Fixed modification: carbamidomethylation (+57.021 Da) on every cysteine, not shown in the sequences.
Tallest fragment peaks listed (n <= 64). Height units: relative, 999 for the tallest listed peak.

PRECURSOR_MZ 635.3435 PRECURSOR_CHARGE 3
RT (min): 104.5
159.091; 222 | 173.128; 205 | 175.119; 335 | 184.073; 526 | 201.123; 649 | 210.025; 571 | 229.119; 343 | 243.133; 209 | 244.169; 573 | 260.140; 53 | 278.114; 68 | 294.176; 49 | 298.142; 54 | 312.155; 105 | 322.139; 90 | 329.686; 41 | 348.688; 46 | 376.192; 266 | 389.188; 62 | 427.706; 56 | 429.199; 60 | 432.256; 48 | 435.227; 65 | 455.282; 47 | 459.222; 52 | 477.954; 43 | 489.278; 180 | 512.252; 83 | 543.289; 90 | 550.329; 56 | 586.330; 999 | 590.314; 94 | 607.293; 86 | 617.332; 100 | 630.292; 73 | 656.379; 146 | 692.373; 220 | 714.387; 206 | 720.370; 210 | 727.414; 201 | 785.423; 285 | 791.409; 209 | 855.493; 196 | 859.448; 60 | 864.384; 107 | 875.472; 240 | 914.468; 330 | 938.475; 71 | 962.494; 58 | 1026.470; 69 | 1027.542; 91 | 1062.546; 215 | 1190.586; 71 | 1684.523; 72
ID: VETITGYLIEAQPLGGSR
Chance of being right: 99%
Mods: none | Monoisotopic mass: 1903.0051 Da | Mass error: +1.9 ppm | Explained intensity: 43% | Bond coverage: 9 of 17 | Precursor neutral mass: 1903.009 Da
Ions assigned: 175.119 [y1] | 376.192 [y4] | 489.278 [y5] | 586.330 [y6] | 714.387 [y7] | 785.423 [y8] | 914.468 [y9] | 1027.542 [y10] | 229.119 [b2] | 312.155 [b3-H2O] | 859.448 [b8-H2O] | 201.123 [a2] | 243.133 [int(IE)] | 322.139 [int(TGY)]

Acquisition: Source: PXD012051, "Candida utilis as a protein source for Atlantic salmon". Organism: Salmo salar. Atlantic salmon were fed a fishmeal control diet or diets with soybean meal and/or Candida utilis yeast to study distal intestine responses and plasma proteome changes. Plasma from four fish per diet (fishmeal, soybean meal, soybean meal plus 200 g/kg C. utilis, fishmeal plus 200 g/kg C. utilis) was sampled after 30 days of feeding and analysed by label-free proteomics. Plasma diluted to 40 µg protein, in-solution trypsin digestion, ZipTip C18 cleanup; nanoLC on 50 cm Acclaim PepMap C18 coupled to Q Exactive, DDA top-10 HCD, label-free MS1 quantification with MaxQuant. Digest: trypsin. Data were collected on Q Exactive.